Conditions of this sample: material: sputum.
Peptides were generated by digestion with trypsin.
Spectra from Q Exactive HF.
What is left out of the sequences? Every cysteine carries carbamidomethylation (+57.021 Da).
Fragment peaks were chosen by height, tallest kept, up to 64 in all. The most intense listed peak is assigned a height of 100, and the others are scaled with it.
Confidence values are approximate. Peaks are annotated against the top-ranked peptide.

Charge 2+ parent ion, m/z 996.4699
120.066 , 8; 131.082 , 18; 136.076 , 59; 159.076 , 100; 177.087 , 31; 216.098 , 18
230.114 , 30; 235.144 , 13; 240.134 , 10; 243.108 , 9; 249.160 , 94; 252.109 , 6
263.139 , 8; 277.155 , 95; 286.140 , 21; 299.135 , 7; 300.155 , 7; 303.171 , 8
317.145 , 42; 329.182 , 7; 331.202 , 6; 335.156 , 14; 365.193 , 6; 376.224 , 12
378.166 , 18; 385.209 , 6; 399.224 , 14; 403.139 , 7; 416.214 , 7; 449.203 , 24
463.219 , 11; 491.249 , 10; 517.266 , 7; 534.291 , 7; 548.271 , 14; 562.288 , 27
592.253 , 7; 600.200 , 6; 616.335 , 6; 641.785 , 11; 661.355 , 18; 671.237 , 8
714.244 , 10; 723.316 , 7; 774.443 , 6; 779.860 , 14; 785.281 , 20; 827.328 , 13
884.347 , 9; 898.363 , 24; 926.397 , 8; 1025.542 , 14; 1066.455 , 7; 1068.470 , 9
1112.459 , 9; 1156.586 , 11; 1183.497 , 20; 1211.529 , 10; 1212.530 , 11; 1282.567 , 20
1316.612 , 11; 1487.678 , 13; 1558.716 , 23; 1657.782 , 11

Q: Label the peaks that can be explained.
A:
- y2-H2O, 159.08
- b2, 277.16
- a2, 249.16
- imm(Y), 136.08
- y4-H2O, 317.15
- y2, 177.09
- y3-H2O, 230.11
- b5, 562.29
- internal YVDA, 449.20
- b14, 1558.72
- internal VDA, 286.14
- internal YVD, 378.17
- internal SAG, 216.10
- b6, 661.36
- internal DAVI, 399.22
- b9, 1025.54
- y4, 335.16
- b14^2, 779.86
- internal YV-CO, 235.14
- b13, 1487.68
- b3, 376.22
- b10, 1156.59
- b11, 1316.61
- b15, 1657.78
- b4, 491.25
- internal GNA, 243.11
- internal YV, 263.14
- y1, 120.07
- internal AVSA, 329.18
- a5, 534.29
- internal CGNA, 403.14
- y5-H2O, 416.21
- internal NH, 252.11
- b7, 774.44
- internal INH, 365.19
- internal VDAV, 385.21

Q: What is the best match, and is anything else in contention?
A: IYVDAVINHMCGNAVSAGT (0.99)

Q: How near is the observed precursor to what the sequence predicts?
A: m/z (calc) = 996.4693; error = +0.6 ppm.

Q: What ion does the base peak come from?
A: The peak at m/z 159.076 belongs to y2-H2O, i.e. the last 2 residues (GT), charge 1+ after loss of water.